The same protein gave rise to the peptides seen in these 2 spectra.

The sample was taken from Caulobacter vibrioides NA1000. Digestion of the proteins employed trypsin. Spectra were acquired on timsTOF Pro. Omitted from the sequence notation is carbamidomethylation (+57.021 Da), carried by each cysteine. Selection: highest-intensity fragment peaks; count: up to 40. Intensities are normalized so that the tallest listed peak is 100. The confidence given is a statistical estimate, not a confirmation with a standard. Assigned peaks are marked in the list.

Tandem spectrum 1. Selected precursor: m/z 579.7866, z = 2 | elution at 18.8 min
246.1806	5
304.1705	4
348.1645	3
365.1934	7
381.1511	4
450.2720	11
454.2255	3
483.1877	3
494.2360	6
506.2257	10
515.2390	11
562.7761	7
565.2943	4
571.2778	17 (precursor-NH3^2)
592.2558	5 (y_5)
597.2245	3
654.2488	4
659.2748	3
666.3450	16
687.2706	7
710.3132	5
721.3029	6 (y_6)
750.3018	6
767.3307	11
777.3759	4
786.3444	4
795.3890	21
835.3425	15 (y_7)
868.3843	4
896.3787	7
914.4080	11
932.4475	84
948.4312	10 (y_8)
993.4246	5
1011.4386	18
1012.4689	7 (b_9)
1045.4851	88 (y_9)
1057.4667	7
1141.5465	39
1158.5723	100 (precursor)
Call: IPLNESQDDK
How sure: 0.99
Other contenders: none in contention
Apparently also in the isolation window: INHETDGFVK (2+), giving y_2 246.18, b_3 365.19, y_4 450.27, b_4 494.24, y_6 666.35, b_6 710.31, b_7 767.33, y_7 795.39, b_8 914.41, y_8 932.45

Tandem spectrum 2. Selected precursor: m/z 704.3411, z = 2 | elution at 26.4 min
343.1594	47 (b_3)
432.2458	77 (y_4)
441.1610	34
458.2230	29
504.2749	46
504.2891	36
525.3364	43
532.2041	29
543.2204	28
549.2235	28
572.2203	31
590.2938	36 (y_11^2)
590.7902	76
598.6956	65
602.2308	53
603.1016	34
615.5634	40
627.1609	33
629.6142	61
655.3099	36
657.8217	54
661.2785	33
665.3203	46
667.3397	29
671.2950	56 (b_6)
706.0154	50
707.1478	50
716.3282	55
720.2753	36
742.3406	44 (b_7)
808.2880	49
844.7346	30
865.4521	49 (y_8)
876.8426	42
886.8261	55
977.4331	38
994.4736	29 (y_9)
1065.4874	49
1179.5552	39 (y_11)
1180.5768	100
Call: VENAEQAYADAVK
How sure: 0.99
Other contenders: none in contention

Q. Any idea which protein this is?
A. 4-hydroxyphenylpyruvate dioxygenase (CCNA_02616, A0A0H3CB33).

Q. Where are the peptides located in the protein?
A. VENAEQAYADAVK (86-98), IPLNESQDDK (216-225).

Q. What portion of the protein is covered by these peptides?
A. Coverage 6% (23/357 residues).